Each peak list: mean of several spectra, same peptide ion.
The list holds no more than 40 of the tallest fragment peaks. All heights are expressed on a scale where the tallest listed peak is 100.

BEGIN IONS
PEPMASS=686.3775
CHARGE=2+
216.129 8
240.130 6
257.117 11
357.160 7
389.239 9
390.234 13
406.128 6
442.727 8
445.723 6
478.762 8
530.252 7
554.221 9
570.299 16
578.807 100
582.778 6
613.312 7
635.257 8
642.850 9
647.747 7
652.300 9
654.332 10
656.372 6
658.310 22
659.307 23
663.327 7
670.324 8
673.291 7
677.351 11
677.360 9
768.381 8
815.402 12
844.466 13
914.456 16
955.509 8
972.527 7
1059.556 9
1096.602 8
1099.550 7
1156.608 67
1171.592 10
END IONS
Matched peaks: y3 +LEK 389.239, y7 844.466, y8 +Q 972.527, y9 +S 1059.556, y10 +P 1156.608, y10^2 578.807, y11^2 +K 642.850, b2 +SK 216.129, b8^2 442.727, b10 +VL 1096.602, b11^2 +E 613.312, y8-17 955.509, y10-17^2 570.299, precursor-18^2 677.360
What it could be: {"SKPSQENIVLEK": "near certain, 99%"}
PTMs: none | Molecular formula: C59H102N16O21 | Calculated mass: 1370.7405 Da | Bonds covered: 9 of 11 | Order not fixed by the main ion series: E6-I8

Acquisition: Source organism: Zea mays. Precursor fragmentation: CID.